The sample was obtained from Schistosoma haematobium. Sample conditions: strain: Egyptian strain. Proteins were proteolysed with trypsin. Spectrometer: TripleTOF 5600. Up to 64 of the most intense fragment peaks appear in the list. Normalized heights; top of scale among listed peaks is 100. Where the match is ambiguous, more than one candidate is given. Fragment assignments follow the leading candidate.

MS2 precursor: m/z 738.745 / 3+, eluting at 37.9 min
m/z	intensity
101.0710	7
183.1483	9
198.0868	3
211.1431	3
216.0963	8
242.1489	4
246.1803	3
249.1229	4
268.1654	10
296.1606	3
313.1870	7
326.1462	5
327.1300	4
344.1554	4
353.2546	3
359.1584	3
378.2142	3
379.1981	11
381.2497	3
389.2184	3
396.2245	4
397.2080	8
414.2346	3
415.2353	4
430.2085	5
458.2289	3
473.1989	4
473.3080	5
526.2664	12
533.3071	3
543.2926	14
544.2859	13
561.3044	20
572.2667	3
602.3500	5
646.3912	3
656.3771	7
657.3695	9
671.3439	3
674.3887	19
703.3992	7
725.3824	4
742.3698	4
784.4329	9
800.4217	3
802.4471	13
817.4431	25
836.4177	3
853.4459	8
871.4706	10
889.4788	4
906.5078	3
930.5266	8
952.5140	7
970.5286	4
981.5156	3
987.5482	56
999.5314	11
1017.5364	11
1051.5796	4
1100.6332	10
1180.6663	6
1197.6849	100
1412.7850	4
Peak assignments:
| m/z | ion |
|---|---|
| 101.0710 | a1 |
| 183.1483 | int(PI-CO) |
| 198.0868 | int(QS-H2O) |
| 211.1431 | int(PI) |
| 216.0963 | int(QS) |
| 242.1489 | int(IQ) |
| 246.1803 | y2 |
| 249.1229 | int(TF) |
| 268.1654 | int(PIG) |
| 296.1606 | b3-NH3 |
| 313.1870 | b3 |
| 326.1462 | int(QSQ-H2O) |
| 344.1554 | int(QSQ) |
| 359.1584 | int(TEQ) |
| 381.2497 | int(PIGI) |
| 389.2184 | int(FIQ) |
| 396.2245 | b4-H2O |
| 397.2080 | b4-NH3 |
| 414.2346 | b4 |
| 473.1989 | int(NTEQ) |
| 473.3080 | y4 |
| 533.3071 | a5 |
| 543.2926 | b5-H2O |
| 561.3044 | b5 |
| 602.3500 | y5 |
| 646.3912 | a6 |
| 656.3771 | b6-H2O |
| 674.3887 | b6 |
| 703.3992 | y6 |
| 784.4329 | b7-H2O |
| 800.4217 | y7-NH3 |
| 802.4471 | b7 |
| 817.4431 | y7 |
| 871.4706 | b8-H2O |
| 889.4788 | b8 |
| 930.5266 | y8 |
| 970.5286 | y9-NH3 |
| 987.5482 | y9 |
| 999.5314 | b9-H2O |
| 1017.5364 | b9 |
| 1100.6332 | y10 |
| 1180.6663 | y11-NH3 |
| 1197.6849 | y11 |
| 1412.7850 | y13 |
Potential peptides:
  QALTFIQSQPIGINTEQVVK, probability 99%
Theoretical neutral mass: 2213.2056 Da | Intensity explained: 80% | Bond coverage: 15 of 19 | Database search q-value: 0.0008 | Observed mass: 2213.213 Da